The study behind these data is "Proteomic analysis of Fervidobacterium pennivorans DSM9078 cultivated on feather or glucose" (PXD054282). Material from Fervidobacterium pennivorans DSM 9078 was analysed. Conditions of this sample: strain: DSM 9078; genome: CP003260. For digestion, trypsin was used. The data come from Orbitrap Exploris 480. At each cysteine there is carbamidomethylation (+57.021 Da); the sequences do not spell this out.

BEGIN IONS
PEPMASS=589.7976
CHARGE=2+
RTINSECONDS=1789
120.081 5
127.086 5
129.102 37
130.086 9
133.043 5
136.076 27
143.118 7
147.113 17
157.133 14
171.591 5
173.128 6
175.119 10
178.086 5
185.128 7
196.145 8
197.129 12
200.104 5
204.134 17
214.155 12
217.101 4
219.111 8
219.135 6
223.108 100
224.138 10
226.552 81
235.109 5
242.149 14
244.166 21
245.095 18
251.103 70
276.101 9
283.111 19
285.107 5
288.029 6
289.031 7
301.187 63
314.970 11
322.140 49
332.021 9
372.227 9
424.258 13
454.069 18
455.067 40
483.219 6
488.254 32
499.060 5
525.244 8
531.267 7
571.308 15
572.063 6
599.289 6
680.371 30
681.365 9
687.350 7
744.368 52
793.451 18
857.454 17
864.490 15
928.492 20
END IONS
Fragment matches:
147.113 y_1 +K
244.166 y_2 +P
488.254 y_4 +PM[Oxidation]
687.350 y_6 +AQ
744.368 y_7 +G
857.454 y_8 +L
928.492 y_9 +A
251.103 b_2 +SY
322.140 b_3 +A
129.102 y_1-H2O
130.086 y_1-NH3
424.258 y_4-CH4SO
599.289 y_5-NH3
680.371 y_7-CH4SO
864.490 y_9-CH4SO
223.108 a_2
157.133 int AL-CO
185.128 int AL
200.104 int AQ
217.101 int PM[Oxidation]-CO
235.109 int YA
242.149 int ALG
245.095 int PM[Oxidation]
136.076 imm(Y)
Suggested sequence: SYALGAQPM[Oxidation]PK - fairly confident, 95%
Molecular formula: C52H83N13O16S; Theoretical neutral mass: 1177.5801 Da; Error: +0.4 ppm; Share of listed intensity explained: 56%; Cleavages seen: 7 of 10; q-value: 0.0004; Protein: ABC-type dipeptide transport system, periplasmic component (Ferpe_0409, H9UAK6); Location: 157-167; Neutral mass: 1177.581 Da; Order taken from the database: S1-Y2, A6-Q7, P8-M9